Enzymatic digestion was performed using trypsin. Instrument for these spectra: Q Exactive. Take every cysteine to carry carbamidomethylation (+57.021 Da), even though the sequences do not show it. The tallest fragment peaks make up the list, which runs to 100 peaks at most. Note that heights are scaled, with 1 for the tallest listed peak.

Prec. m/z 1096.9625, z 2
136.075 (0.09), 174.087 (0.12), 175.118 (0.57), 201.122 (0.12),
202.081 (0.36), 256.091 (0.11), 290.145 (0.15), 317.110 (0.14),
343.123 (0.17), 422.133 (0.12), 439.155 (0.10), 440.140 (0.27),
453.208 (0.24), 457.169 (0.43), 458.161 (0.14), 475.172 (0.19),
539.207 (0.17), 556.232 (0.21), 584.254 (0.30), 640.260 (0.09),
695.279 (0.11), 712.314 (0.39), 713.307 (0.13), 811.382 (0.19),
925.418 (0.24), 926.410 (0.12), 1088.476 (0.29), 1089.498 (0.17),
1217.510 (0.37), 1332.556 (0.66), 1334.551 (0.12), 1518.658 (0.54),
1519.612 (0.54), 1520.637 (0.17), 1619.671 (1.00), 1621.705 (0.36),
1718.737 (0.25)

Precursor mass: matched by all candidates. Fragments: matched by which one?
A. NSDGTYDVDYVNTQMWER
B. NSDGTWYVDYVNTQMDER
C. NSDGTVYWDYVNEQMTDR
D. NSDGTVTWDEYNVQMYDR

Choice D, NSDGTVTWDEYNVQMYDR.

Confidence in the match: firm, 99%
Peak identities: y1 175.118; y2 290.145; y3 453.208; y4 584.254; y5 712.314; y6 811.382; y7 925.418; y8 1088.476; y9 1217.510; y10 1332.556; y11 1518.658; y12 1619.671; y13 1718.737; b2 202.081; b3 317.110; b5 475.172; y5-NH3 695.279; b5-H2O 457.169; b6-H2O 556.232; a2 174.087; internal TV 201.122; Imm-Y 136.075